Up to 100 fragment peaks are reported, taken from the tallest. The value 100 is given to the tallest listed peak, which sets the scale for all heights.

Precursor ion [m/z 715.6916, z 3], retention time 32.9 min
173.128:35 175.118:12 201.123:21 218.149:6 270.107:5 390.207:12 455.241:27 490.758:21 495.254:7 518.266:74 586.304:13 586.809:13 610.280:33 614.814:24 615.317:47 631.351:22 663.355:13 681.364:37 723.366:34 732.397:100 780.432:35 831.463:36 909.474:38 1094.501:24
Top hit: GPRPTATVEAANEQLDNYAK
Posterior probability: 90%
Modified residues: none
Chemical formula: C91H145N27O33
Theoretical neutral mass: 2144.0498 Da
Precursor mass error: +1.5 ppm
Matched intensity: 43%
Backbone bonds with an ion: 9 of 19
Cleavage: one end was not made by the enzyme
Fragment ions: y2-NH3 = 201.123; y2 = 218.149; b9^2 = 455.241; b10^2 = 490.758; y4 = 495.254; y5 = 610.280; b7-H2O = 663.355; b7 = 681.364; y6 = 723.366; b8 = 780.432; b9 = 909.474; y9 = 1094.501

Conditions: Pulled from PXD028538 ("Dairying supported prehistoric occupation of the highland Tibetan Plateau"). Experimental condition: extract: SP3 protein extraction, tryptic peptides. Enzyme used for proteolysis: trypsin. Instrument used: Q Exactive.